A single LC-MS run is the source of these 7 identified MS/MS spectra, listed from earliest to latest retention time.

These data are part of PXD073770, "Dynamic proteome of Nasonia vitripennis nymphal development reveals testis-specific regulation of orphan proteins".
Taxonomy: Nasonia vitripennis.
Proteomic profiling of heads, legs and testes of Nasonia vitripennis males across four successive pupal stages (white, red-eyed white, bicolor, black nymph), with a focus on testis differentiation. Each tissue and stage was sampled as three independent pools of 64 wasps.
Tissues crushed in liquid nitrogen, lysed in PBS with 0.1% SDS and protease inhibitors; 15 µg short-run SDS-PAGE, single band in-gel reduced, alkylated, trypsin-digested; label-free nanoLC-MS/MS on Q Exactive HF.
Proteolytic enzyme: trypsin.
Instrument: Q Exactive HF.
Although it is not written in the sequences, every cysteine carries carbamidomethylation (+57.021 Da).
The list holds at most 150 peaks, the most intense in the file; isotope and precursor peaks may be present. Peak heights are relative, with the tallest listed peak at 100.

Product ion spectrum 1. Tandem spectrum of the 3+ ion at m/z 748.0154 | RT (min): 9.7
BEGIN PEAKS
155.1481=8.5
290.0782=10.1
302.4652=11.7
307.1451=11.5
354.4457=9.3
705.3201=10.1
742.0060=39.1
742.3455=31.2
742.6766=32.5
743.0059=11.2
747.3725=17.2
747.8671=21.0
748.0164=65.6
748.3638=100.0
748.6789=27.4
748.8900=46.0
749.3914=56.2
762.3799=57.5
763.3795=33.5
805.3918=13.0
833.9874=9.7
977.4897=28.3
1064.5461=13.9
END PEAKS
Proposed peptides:
- ECSEKSTDQLSSKPTKECK, very likely
Bonds covered: 5 of 18
Identified fragments: 290.0782 b2, 307.1451 y2, 742.0060 precursor-18^3, 742.3455 precursor-18^3 iso1, 742.6766 precursor-18^3 iso2, 743.0059 precursor-18^3 iso3, 748.0164 precursor^3, 762.3799 y6, 763.3795 y6 iso1, 977.4897 y8, 1064.5461 y9

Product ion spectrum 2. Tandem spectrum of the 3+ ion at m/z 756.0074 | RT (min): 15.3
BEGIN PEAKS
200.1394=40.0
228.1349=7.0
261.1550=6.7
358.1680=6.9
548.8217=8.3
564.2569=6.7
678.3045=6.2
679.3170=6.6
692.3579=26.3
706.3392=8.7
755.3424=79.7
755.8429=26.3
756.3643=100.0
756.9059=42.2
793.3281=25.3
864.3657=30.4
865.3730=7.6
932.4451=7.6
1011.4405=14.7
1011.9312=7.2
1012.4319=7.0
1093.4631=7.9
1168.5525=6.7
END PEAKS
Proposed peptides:
- NIQQTSKDEETQADNTSDNK, very likely
Bonds covered: 7 of 19
Identified fragments: 200.1394 a2, 228.1349 b2, 261.1550 y2, 358.1680 y3-18, 564.2569 y5, 678.3045 y6, 793.3281 y7, 864.3657 y8, 865.3730 y8 iso1, 1011.4405 y18-17^2, 1093.4631 y10

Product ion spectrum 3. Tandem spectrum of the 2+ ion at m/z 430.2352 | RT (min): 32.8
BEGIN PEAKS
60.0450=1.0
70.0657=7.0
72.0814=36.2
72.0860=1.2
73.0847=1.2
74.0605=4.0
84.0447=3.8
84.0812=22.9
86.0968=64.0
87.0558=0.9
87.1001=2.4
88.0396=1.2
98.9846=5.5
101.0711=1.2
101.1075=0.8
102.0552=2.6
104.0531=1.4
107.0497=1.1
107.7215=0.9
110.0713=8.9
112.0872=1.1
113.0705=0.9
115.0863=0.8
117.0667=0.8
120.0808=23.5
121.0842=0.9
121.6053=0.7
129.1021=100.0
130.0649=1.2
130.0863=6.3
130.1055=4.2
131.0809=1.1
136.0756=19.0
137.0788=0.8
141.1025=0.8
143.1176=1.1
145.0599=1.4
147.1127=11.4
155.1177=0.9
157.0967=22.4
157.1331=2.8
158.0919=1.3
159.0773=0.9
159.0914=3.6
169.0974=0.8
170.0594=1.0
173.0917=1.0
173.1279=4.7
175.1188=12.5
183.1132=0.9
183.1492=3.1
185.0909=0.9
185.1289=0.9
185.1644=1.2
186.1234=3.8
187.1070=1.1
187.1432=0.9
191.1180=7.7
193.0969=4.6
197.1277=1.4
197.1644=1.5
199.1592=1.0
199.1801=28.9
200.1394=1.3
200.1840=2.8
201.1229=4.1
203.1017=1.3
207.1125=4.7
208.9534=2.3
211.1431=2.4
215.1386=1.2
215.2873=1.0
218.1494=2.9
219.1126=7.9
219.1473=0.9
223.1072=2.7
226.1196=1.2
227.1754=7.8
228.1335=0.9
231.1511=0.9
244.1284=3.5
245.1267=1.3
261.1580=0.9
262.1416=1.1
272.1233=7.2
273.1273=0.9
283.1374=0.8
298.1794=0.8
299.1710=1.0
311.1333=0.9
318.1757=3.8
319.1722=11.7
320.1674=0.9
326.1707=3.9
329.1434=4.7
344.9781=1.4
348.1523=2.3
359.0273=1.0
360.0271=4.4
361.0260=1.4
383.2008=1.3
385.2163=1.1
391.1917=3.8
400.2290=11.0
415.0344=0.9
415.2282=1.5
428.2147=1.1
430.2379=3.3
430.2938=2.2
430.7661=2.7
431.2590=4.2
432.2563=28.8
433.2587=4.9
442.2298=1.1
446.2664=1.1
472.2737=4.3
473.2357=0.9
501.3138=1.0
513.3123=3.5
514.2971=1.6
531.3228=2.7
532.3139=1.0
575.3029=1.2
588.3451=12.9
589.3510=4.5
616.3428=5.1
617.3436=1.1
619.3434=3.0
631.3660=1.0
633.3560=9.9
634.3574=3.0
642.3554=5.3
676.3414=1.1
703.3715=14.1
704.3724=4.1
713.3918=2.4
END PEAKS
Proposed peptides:
- GVDGVLGSR, near certain
Bonds covered: 6 of 8
Identified fragments: 60.0450 imm S, 72.0814 imm V, 73.0847 imm V iso1, 86.0968 imm L/I, 87.1001 imm L/I iso1, 88.0396 imm D, 112.0872 imm R-17, 117.0667 internal GS-28, 129.1021 a2, 130.1055 a2 iso1, 145.0599 internal GS, 157.0967 b2, 158.0919 y1-17, 175.1188 y1, 244.1284 a3, 245.1267 y2-17, 272.1233 b3, 273.1273 b3 iso1, 311.1333 b4-18, 319.1722 y3, 329.1434 b4, 415.2282 y4-17, 428.2147 b5, 432.2563 y4, 433.2587 y4 iso1, 513.3123 y5-18, 514.2971 y5-17, 531.3228 y5, 588.3451 y6, 589.3510 y6 iso1, 703.3715 y7, 704.3724 y7 iso1

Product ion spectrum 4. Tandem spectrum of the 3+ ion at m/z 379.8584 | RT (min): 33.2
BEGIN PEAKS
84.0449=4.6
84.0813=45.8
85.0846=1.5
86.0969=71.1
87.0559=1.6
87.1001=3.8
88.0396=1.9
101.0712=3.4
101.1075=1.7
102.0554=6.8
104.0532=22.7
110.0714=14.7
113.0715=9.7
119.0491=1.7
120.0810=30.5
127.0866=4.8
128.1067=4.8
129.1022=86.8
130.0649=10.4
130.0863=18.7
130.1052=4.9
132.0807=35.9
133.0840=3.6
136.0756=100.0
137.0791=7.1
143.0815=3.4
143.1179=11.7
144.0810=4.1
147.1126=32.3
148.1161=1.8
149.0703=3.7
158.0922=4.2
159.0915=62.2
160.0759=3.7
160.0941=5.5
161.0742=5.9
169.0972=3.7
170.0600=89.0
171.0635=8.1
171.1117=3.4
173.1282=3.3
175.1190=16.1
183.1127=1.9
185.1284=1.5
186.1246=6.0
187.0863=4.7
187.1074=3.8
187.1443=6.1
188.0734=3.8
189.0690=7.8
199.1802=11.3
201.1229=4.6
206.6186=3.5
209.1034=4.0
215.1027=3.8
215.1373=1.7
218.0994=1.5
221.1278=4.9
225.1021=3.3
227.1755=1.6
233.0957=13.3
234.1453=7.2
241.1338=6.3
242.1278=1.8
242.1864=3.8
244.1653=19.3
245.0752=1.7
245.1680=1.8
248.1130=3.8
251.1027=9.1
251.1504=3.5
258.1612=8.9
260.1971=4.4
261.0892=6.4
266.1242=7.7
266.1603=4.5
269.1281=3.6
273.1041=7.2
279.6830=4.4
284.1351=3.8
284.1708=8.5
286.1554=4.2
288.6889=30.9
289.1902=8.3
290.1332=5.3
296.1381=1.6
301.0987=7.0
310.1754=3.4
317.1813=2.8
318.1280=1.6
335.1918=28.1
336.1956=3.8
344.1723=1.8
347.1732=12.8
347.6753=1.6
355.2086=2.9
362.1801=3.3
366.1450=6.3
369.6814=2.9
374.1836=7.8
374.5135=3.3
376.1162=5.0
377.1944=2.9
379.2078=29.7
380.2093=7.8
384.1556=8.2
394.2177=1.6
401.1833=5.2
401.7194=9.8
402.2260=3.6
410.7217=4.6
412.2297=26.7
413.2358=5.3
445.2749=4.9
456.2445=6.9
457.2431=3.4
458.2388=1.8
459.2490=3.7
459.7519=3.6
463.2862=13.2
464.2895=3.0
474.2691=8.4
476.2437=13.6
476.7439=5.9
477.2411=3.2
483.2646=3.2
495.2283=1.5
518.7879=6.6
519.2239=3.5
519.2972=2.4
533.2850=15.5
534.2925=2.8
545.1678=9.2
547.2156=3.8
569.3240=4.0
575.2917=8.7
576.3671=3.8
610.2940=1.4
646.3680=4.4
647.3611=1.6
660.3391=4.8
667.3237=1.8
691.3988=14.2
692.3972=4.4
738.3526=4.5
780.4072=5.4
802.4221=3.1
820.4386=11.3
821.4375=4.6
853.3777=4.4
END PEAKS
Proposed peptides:
- WMEDLKTSK, near certain
Bonds covered: 8 of 8
Identified fragments: 84.0449 imm E-18, 84.0813 imm K-17, 85.0846 imm K-17 iso1, 86.0969 imm L/I, 87.1001 imm L/I iso1, 88.0396 imm D, 101.1075 imm K, 102.0554 imm E, 104.0532 imm M, 129.1022 y1-18, 130.0863 y1-17, 130.1052 y1-18 iso1, 147.1126 y1, 148.1161 y1 iso1, 159.0915 imm W, 160.0941 imm W iso1, 234.1453 y2, 279.6830 y5-18^2, 288.6889 y5^2, 289.1902 y5^2 iso1, 290.1332 a2, 317.1813 y3-18, 318.1280 b2, 335.1918 y3, 336.1956 y3 iso1, 374.1836 precursor-17^3, 376.1162 internal MED, 401.7194 y7-18^2, 410.7217 y7^2, 445.2749 y4-18, 463.2862 y4, 464.2895 y4 iso1, 476.2437 y8^2, 476.7439 y8^2 iso1, 477.2411 y8^2 iso2, 576.3671 y5, 691.3988 y6, 692.3972 y6 iso1, 802.4221 y7-18, 820.4386 y7, 821.4375 y7 iso1
Likely also present: WVDYYGAHK (3+), giving 284.1708 y2, 286.1554 b2, 355.2086 y3, 401.1833 b3, 412.2297 y4, 575.2917 y5, 738.3526 y6, 853.3777 y7

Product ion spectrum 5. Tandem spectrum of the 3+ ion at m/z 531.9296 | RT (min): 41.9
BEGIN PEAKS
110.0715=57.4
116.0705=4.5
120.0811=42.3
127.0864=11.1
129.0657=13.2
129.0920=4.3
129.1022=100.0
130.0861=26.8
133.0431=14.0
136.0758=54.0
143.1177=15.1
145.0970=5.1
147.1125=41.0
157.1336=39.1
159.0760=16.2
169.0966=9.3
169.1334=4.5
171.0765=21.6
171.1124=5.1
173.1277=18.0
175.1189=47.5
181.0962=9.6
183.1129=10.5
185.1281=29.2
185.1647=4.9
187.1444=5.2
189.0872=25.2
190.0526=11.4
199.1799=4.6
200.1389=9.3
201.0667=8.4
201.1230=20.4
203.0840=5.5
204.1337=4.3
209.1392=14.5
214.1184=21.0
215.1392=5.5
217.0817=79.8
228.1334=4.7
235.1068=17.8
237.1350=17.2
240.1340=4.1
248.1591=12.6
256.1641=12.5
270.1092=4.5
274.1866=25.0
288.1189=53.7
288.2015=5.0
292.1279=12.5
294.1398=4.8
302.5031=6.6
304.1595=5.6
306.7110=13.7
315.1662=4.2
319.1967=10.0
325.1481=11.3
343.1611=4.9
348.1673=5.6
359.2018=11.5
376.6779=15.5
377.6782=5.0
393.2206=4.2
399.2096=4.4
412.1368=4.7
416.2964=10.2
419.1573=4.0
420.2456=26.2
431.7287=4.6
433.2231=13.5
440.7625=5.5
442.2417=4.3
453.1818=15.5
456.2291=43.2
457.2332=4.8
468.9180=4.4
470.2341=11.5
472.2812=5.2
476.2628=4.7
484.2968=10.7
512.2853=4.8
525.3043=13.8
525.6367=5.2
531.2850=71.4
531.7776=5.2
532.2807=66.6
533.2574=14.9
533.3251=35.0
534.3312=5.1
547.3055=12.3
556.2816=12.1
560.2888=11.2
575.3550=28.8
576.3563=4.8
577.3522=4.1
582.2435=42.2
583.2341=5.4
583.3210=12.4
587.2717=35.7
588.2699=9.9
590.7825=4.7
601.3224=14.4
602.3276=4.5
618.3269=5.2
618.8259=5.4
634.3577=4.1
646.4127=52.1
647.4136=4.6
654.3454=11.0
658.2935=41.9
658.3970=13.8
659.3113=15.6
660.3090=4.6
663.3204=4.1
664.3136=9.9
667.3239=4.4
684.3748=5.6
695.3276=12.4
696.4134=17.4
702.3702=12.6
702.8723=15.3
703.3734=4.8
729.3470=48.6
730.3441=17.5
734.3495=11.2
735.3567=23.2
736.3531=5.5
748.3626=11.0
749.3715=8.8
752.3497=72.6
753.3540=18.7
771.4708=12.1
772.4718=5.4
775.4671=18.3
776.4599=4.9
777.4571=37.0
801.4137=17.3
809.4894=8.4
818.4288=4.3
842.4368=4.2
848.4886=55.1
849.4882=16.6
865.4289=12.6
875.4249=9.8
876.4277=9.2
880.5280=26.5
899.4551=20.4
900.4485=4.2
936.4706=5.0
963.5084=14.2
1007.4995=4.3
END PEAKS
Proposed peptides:
- HGGCLGLGLAAMGSHR, near certain
Bonds covered: 10 of 15
Identified fragments: 110.0715 imm H, 133.0431 imm C(cam), 175.1189 y1, 228.1334 internal GLG, 256.1641 internal LAA, 294.1398 y5^2, 348.1673 b7^2, 376.6779 b8^2, 399.2096 y3, 412.1368 b4, 433.2231 b9^2, 456.2291 y4, 457.2332 y4 iso1, 582.2435 b6, 587.2717 y5, 588.2699 y5 iso1, 663.3204 y13-17^2, 695.3276 b7, 729.3470 y7, 730.3441 y7 iso1, 752.3497 b8, 753.3540 b8 iso1, 842.4368 y8, 865.4289 b9, 899.4551 y9, 936.4706 b10, 1007.4995 b11
Likely also present: TDAMIITATK (2+), giving 147.1125 y1, 217.0817 b2, 248.1591 y2, 288.1189 b3, 319.1967 y3, 419.1573 b4, 420.2456 y4, 533.3251 y5, 646.4127 y6, 777.4571 y7, 848.4886 y8

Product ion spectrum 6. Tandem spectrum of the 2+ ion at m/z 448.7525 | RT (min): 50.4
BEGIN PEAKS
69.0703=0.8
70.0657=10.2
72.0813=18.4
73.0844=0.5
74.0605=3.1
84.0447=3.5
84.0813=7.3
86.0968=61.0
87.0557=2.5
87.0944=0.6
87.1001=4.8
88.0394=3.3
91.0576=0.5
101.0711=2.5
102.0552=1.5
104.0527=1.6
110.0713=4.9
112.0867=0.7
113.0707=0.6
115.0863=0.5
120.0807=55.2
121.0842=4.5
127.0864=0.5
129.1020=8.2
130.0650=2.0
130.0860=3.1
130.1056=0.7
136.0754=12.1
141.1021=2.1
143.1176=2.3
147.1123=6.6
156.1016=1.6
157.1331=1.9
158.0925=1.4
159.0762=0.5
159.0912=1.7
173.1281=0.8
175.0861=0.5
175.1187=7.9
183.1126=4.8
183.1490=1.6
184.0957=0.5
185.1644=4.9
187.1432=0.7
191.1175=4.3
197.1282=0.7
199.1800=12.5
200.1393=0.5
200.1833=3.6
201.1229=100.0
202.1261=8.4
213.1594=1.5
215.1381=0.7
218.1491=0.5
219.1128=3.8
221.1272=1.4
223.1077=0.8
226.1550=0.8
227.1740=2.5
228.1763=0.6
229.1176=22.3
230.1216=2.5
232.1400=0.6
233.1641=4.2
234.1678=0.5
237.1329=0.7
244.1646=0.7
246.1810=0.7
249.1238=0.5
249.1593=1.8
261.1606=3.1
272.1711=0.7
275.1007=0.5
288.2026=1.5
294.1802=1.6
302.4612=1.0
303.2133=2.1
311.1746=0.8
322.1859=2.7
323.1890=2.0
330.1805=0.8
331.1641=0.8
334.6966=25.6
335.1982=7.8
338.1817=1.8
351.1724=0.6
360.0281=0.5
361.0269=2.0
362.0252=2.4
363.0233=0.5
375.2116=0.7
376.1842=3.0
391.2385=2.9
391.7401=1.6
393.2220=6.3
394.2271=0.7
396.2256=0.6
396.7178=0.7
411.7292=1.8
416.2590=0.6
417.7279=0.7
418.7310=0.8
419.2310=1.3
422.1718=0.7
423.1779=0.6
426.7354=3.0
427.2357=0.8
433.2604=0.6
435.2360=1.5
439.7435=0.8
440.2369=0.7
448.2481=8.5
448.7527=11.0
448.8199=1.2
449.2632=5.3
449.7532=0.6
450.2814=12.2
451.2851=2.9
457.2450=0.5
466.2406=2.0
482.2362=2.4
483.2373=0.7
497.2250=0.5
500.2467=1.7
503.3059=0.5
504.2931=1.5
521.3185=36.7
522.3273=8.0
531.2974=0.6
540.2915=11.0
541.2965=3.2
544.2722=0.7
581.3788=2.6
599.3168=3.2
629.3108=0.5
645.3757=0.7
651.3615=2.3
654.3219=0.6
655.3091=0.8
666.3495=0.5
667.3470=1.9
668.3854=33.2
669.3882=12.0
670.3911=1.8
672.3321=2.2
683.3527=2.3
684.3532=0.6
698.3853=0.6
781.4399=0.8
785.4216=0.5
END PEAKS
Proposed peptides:
- DLFAFRK, very likely
Bonds covered: 5 of 6
Identified fragments: 84.0813 imm K-17, 86.0968 imm L/I, 87.1001 imm L/I iso1, 88.0394 a1, 112.0867 imm R-17, 120.0807 imm F, 121.0842 imm F iso1, 129.1020 y1-18, 130.0860 y1-17, 130.1056 y1-18 iso1, 147.1123 y1, 191.1175 internal FA-28, 201.1229 a2, 202.1261 a2 iso1, 219.1128 internal FA, 229.1176 b2, 230.1216 b2 iso1, 261.1606 y4^2, 303.2133 y2, 334.6966 y5^2, 335.1982 y5^2 iso1, 375.2116 internal AFR, 376.1842 b3, 391.2385 y6^2, 391.7401 y6^2 iso1, 439.7435 precursor-18^2, 440.2369 precursor-17^2, 448.7527 precursor^2, 503.3059 y4-18, 504.2931 y4-17, 521.3185 y4, 651.3615 y5-17, 668.3854 y5, 669.3882 y5 iso1, 670.3911 y5 iso2

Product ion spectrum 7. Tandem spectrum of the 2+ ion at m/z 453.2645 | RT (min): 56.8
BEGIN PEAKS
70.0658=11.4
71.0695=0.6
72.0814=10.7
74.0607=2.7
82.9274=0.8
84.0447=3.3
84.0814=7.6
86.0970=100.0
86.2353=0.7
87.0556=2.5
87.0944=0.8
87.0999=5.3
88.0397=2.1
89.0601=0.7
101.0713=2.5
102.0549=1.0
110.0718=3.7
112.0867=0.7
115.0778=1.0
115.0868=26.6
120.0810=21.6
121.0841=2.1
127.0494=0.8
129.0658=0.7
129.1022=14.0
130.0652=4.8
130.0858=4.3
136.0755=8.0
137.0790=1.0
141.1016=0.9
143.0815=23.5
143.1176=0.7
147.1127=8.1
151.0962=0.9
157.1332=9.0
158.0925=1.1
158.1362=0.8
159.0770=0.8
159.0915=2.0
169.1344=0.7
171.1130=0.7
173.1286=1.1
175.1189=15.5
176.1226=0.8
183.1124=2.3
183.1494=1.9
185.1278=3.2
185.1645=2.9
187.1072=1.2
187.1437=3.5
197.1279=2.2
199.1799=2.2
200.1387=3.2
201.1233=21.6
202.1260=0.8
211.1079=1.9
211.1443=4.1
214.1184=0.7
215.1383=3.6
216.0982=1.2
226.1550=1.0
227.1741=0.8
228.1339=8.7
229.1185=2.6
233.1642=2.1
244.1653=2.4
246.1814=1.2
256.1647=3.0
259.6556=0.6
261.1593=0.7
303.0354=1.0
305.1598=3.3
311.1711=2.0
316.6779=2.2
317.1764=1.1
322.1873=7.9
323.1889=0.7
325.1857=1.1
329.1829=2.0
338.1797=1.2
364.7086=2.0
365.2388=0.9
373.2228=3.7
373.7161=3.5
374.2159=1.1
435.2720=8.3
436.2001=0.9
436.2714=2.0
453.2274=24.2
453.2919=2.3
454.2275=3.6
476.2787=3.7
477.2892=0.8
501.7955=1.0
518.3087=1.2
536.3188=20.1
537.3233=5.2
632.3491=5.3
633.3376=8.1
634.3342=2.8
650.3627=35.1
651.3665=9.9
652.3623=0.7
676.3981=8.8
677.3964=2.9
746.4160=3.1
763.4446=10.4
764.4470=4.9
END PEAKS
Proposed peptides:
- AALNTLFR, near certain
Bonds covered: 6 of 7
Identified fragments: 74.0607 imm T, 86.0970 imm L/I, 87.0556 imm N, 112.0867 imm R-17, 115.0868 a2, 120.0810 imm F, 121.0841 imm F iso1, 143.0815 b2, 157.1332 internal AL-28, 158.0925 y1-17, 158.1362 internal AL-28 iso1, 175.1189 y1, 176.1226 y1 iso1, 185.1278 internal AL, 187.1437 internal TL-28, 197.1279 internal TL-18, 200.1387 internal LN-28, 215.1383 internal TL, 216.0982 internal NT, 228.1339 internal LN, 233.1642 internal LF-28, 256.1647 b3, 259.6556 y4-18^2, 261.1593 internal LF, 305.1598 y2-17, 311.1711 internal LNT-18, 316.6779 y5-18^2, 317.1764 y5-18^2 iso1, 322.1873 y2, 323.1889 y2 iso1, 329.1829 internal LNT, 373.2228 y6-18^2, 373.7161 y6-17^2, 374.2159 y6-17^2 iso1, 435.2720 y3, 436.2714 y3 iso1, 518.3087 y4-18, 536.3188 y4, 537.3233 y4 iso1, 632.3491 y5-18, 633.3376 y5-17, 650.3627 y5, 651.3665 y5 iso1, 746.4160 y6-17, 763.4446 y6, 764.4470 y6 iso1